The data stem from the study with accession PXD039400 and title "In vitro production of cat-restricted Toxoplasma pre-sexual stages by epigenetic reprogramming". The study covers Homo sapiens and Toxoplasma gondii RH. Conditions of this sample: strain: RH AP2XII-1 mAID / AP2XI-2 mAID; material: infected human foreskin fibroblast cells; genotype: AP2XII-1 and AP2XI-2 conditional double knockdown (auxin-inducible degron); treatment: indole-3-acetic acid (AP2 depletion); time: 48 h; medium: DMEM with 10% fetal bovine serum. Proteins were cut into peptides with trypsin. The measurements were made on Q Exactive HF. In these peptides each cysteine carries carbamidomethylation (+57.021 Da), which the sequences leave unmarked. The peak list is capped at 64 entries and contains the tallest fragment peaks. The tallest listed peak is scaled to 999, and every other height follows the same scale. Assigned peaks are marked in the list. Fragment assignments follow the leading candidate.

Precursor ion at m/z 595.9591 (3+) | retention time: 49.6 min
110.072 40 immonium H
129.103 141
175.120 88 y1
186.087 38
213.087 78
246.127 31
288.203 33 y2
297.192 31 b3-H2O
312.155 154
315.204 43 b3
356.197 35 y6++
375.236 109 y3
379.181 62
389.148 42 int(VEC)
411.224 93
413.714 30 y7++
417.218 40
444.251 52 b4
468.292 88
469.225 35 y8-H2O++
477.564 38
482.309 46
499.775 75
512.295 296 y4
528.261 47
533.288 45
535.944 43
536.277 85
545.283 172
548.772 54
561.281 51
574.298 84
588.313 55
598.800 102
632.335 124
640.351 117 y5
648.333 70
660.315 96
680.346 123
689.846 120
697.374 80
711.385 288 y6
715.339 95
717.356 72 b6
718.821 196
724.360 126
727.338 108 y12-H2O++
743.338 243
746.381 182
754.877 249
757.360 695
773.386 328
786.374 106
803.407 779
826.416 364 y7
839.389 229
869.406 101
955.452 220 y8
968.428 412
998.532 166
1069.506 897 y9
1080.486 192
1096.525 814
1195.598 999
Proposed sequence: SKVECLNEDAQHSIR
Certainty: high
Elemental formula: C72H120N24O27S
Error: +4.4 ppm
Matched intensity: 26%
Bond coverage: 11 of 14
Neutral mass: 1784.855 Da